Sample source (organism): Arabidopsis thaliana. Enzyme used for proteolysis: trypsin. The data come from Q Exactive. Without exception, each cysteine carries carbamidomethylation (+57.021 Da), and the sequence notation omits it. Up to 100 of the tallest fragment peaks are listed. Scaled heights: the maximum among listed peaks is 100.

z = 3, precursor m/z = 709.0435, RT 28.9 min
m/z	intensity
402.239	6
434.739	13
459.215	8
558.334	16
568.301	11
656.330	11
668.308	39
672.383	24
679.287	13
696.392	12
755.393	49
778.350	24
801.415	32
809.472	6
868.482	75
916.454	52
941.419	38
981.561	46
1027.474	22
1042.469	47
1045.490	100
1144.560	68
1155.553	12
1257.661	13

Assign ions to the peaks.
558.334 (y5) | 672.383 (y6 +N) | 801.415 (y7 +E) | 916.454 (y8 +D) | 1045.490 (y9 +E) | 1144.560 (y10 +V) | 1257.661 (y11 +I) | 656.330 (b6) | 755.393 (b7 +V) | 868.482 (b8 +L) | 434.739 (b8(2+)) | 981.561 (b9 +I) | 1027.474 (y9-18) | 568.301 (internal-PEEVL)

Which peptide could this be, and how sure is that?
TAKPEEVLIVEDENGNIVR
Confidence in the match: 99%